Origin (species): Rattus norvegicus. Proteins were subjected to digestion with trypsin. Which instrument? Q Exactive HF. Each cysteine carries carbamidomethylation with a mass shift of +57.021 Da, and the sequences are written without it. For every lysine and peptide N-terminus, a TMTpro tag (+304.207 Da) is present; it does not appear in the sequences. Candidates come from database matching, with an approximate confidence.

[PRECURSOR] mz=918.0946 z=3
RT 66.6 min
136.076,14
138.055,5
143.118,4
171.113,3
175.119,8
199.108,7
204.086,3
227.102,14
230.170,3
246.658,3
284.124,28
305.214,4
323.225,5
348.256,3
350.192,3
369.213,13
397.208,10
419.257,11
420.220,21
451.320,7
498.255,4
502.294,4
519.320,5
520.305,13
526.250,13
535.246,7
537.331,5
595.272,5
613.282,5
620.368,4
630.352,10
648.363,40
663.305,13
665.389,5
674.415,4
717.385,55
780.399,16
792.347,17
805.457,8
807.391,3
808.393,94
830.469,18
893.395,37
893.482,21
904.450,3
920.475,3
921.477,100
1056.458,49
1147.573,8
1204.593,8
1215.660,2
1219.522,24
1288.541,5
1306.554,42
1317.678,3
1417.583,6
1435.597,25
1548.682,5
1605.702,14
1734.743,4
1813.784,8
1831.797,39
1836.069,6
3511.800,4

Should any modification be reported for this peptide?
No, none to report.

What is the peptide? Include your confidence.
NTQCIPEGLESYYTEQDSSAR
ID confidence: 0.99

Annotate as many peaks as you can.
921.477 [b5+], 808.393 [b4+], 1056.458 [y9+], 1306.554 [y11+], 648.363 [b3+], 1831.797 [y16+], 893.395 [y8+], 284.124 [int PEG], 1435.597 [y12+], 1219.522 [y10+], 893.482 [a5+], 420.220 [y4+], 792.347 [y7+], 780.399 [a4+], 136.076 [imm(Y)], 1605.702 [y14+], 227.102 [int PE], 663.305 [y6+], 520.305 [b2+], 526.250 [int PEGLE], 419.257 [b1+], 630.352 [b3-H2O+], 397.208 [int IPEG], 175.119 [y1+], 1204.593 [b8+], 1813.784 [y16-H2O+], 1147.573 [b7+], 199.108 [int PE-CO], 535.246 [y5+], 1417.583 [y12-H2O+], 1548.682 [y13+], 1288.541 [y11-H2O+], 613.282 [int PEGLES], 305.214 [whole tag], 502.294 [b2-H2O+], 1734.743 [y15+], 620.368 [a3+], 143.118 [int GL-CO], 1317.678 [b9+], 904.450 [b5-NH3+], 171.113 [int GL]

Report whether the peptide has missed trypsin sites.
Missed cleavages: none.

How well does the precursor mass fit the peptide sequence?
The m/z calculates to 918.0946, so the error is 0.0 ppm.

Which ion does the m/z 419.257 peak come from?
Peak at m/z 419.257, assigned b1+: the first residue (N), charge 1+.